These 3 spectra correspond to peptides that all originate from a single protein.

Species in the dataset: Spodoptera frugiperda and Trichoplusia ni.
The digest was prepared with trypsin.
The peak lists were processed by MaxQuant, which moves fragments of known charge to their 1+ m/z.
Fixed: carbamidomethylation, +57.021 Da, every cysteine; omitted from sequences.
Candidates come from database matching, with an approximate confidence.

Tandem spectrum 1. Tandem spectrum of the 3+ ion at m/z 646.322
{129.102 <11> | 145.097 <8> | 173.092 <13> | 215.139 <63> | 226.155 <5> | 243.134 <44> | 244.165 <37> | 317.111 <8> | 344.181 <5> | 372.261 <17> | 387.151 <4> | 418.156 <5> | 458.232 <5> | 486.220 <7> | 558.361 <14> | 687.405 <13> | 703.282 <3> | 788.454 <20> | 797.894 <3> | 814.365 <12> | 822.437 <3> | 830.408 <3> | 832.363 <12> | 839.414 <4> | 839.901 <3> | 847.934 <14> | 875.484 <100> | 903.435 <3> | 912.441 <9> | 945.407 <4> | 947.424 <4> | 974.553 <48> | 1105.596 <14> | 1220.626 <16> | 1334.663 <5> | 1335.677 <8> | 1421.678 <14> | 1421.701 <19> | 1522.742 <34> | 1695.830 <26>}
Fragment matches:
| m/z | ion |
|---|---|
| 244.17 | y2 +PK |
| 372.26 | y3 +K |
| 558.36 | y5 +SV |
| 687.41 | y6 +E |
| 788.45 | y7 +T |
| 875.48 | y8 +S |
| 974.55 | y9 +V |
| 1105.60 | y10 +M |
| 1220.63 | y11 +D |
| 1334.66 | y12 +N |
| 1421.70 | y13 +S |
| 1522.74 | y14 +T |
| 912.44 | y17++ +ETA |
| 243.13 | b2 +IE |
| 344.18 | b3 +T |
| 832.36 | b8 |
| 129.10 | y1-H2O |
| 226.16 | y2-H2O |
| 839.41 | y16-NH3++ |
| 903.44 | y17-H2O++ |
| 814.37 | b8-H2O |
| 945.41 | b9-H2O |
| 215.14 | a2 |
| 145.10 | int. TA-CO |
| 173.09 | int. TA |
| 317.11 | int. SND |
| 418.16 | int. TSND |
Putative peptide: IETATSNDMVSTESVKPK - 99%

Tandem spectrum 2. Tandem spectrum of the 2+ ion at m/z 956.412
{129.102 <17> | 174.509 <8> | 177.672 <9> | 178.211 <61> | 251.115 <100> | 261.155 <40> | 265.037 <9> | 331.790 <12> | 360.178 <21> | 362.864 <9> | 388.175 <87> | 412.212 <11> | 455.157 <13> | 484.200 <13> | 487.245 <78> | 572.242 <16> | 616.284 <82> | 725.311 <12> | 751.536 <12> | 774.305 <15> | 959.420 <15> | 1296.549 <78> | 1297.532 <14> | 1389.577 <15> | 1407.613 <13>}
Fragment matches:
| m/z | ion |
|---|---|
| 261.16 | y2 +NK |
| 725.31 | y6 |
| 1296.55 | y11 |
| 251.12 | b2 +[+42.0106]-AH |
| 388.18 | b3 +H |
| 487.25 | b4 +V |
| 616.28 | b5 +E |
| 959.42 | b8 +PMD |
| 1389.58 | b12 |
| 129.10 | y1-H2O |
| 360.18 | a3 |
| 572.24 | int. PMDID |
Putative peptide: [+42.0106]-AHHVEPMDIDSDFDNK - 99%

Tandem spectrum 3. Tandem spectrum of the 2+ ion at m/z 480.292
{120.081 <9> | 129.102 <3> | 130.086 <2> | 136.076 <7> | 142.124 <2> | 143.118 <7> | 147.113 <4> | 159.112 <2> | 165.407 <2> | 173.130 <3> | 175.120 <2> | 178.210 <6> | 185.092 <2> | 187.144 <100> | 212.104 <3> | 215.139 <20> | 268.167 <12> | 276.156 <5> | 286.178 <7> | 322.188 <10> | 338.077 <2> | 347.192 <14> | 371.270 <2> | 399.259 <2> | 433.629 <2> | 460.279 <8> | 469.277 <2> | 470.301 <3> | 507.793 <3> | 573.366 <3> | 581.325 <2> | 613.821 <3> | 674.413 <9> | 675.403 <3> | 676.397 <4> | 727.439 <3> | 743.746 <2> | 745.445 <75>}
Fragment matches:
| m/z | ion |
|---|---|
| 147.11 | y1 +K |
| 276.16 | y2 +E |
| 347.19 | y3 +A |
| 460.28 | y4 +I |
| 573.37 | y5 +L |
| 674.41 | y6 +T |
| 745.45 | y7 +A |
| 215.14 | b2 +TI |
| 286.18 | b3 +A |
| 129.10 | y1-H2O |
| 130.09 | y1-NH3 |
| 727.44 | y7-H2O |
| 268.17 | b3-H2O |
| 187.14 | a2 |
| 399.26 | int. IATL |
Putative peptide: TIATLIAEK - 99%

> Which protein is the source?
Uncharacterized protein LOC113504913 (LOC113504913, A0A7E5WSE6, Trichoplusia ni).